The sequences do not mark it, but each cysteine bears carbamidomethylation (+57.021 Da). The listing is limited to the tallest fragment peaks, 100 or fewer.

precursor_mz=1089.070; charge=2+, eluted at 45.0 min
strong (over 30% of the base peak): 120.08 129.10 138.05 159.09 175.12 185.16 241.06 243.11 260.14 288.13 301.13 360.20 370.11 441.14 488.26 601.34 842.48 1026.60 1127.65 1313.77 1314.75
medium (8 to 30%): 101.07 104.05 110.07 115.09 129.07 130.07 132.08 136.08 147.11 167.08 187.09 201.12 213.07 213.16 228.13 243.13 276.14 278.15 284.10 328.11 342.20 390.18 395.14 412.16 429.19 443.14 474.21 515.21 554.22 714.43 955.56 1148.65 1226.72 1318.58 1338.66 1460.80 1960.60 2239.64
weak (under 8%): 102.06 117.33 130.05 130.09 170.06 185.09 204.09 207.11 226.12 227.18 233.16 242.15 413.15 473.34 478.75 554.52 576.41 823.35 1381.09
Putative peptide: TWWNQFSVTALQLLQANR isolated at M+1
Conf.: fairly confident
Matched intensity: 49%
Cleavages seen: 14 of 17
From protein: Synaptic vesicle membrane protein VAT-1 homolog (VAT1, Q99536)
Protein positions: 304-321
Organism: Homo sapiens
Precursor neutral mass: 2176.125 Da (M+1 peak)
Residues whose order the peaks leave open: T1-W2, N4-Q5, A16-N17
Assignments:
175.12 → y1
360.20 → y3
488.26 → y4
601.34 → y5
714.43 → y6
842.48 → y7
955.56 → y8
1026.60 → y9
1127.65 → y10
1226.72 → y11
1313.77 → y12
1460.80 → y13
288.13 → b2
474.21 → b3
260.14 → a2
201.12 → internal VT
227.18 → internal LL
242.15 → internal LQ
243.11 → internal NQ
276.14 → internal QF
301.13 → internal WN
390.18 → internal NQF
429.19 → internal WNQ
101.07 → imm Q
120.08 → imm F
159.09 → imm W

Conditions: Species sampled: Homo sapiens. Recorded for this sample: material: tumor-near breast tissue section; clinical group: breast adenocarcinoma; method: label-free LC-MS/MS, Q Exactive. Proteins were cut into peptides with trypsin. Precursors were fragmented using HCD.